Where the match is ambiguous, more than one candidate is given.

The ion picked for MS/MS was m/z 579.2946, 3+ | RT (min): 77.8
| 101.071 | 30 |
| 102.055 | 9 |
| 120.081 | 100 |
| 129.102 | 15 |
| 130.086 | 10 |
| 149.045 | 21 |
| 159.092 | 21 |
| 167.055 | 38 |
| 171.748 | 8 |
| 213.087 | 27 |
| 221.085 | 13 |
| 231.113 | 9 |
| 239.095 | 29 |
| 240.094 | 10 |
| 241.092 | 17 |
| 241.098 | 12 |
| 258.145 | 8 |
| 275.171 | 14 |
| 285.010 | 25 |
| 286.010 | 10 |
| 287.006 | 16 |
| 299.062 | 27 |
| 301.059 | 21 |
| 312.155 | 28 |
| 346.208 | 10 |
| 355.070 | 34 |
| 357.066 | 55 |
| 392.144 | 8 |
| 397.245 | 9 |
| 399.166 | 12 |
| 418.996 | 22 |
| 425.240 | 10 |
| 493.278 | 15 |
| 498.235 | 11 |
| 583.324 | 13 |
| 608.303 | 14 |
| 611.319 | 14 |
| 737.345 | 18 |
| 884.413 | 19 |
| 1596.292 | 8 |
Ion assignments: 275.171 [y2], 346.208 [y3], 493.278 [y4], 608.303 [y5], 737.345 [y6], 884.413 [y7], 399.166 [b3], 498.235 [b4], 611.319 [b5], 129.102 [y1-H2O], 130.086 [y1-NH3], 258.145 [y2-NH3], 583.324 [a5], 312.155 [int PDV], 392.144 [int FED], 425.240 [int PDVL], 101.071 [immonium Q], 102.055 [immonium E], 120.081 [immonium F], 159.092 [immonium W]
Likeliest peptide: WPDVLLQFEDFAQK (high)
Molecular formula: C83H118N18O23
Theoretical neutral mass: 1734.8617 Da
Share of listed intensity explained: 48%
Protein: NAD-dependent malic enzyme (maeA, Q8XAS9)
Location: 238-251
Precursor neutral mass: 1734.862 Da
Residues whose order the peaks leave open: W1-D3, L6-Q7, Q13-K14

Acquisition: Material from Escherichia coli was analysed. The study develops a neural network (xiRT) to predict chromatographic retention times of crosslinked peptides and uses them to rescore crosslink identifications. Data come from a DSS-crosslinked E. coli lysate separated by SEC, SCX, hSAX and reversed-phase chromatography, and from a crosslinked Fanconi anaemia monoubiquitin ligase complex separated by SCX and reversed phase. Recorded for this sample: strain: K-12 BW25113; material: cell lysate (soluble high molecular weight proteome); treatment: crosslinked with disuccinimidyl suberate; extract: SEC fractions pooled, SCX and hSAX fractionation; fraction: SCX 18, hSAX 10. Proteolysis was carried out with trypsin. Run on Q Exactive.